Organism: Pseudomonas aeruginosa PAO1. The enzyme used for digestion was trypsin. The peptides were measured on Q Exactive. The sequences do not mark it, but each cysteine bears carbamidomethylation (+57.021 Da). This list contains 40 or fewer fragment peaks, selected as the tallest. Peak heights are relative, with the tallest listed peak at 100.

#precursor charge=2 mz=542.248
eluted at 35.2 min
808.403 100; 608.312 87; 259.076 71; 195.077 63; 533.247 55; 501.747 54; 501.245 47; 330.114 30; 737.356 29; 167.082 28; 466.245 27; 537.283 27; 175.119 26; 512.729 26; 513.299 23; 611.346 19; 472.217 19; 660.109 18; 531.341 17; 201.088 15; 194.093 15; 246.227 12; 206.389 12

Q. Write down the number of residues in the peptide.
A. The peptide is 10 residues long.

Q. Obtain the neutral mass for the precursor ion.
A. 1082.481 Da, from (m/z − 1.00728) × 2.

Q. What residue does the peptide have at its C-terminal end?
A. R = arginine.

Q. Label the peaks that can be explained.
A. 175.119 y1 +R, 466.245 y4 +GFS, 537.283 y5 +A, 608.312 y6 +A, 737.356 y7 +E, 808.403 y8 +A, 259.076 b2-NH3, 330.114 b3-NH3, 533.247 p-H2O++, 201.088 int AE

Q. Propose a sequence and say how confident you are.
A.
1. QM(ox)AEAAGFSR - 99%

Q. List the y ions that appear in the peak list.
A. y1, y4, y5, y6, y7 and y8.

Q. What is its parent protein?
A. Uncharacterized protein (PA3515, Q9HY94), residues 329 to 338.

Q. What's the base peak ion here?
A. mz=808.403; ion=y8; description=the last 8 residues (AEAAGFSR), charge 1+